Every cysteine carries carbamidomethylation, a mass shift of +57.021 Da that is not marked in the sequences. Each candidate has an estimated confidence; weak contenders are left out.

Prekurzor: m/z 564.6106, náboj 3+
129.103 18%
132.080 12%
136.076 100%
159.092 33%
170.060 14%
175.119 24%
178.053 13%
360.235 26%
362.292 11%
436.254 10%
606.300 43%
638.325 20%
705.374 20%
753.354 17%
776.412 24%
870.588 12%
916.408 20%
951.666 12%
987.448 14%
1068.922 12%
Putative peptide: RNTYAVAYDYDGKR (0.99)
Modified residues: none | Chemical formula: C74H110N22O24 | Theoretical neutral mass: 1690.8063 Da | Mass error: +2.1 ppm | Share of listed intensity explained: 68% | Backbone bonds with an ion: 7 of 13 | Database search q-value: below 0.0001 | From protein: Uncharacterized protein (LtaPh_0503500, A0A640K7X8) | Position in protein: 251-264 | Species: Leishmania tarentolae
Fragment annotation: 136.076 immonium Y, 175.119 y1, 360.235 y3, 606.300 b5, 638.325 y5, 705.374 b6, 753.354 y6, 776.412 b7, 916.408 y7, 987.448 y8

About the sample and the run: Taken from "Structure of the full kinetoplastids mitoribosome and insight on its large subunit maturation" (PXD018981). The study covers Leishmania tarentolae and Trypanosoma cruzi cruzi. The protease used was trypsin. MS/MS acquired on Q Exactive.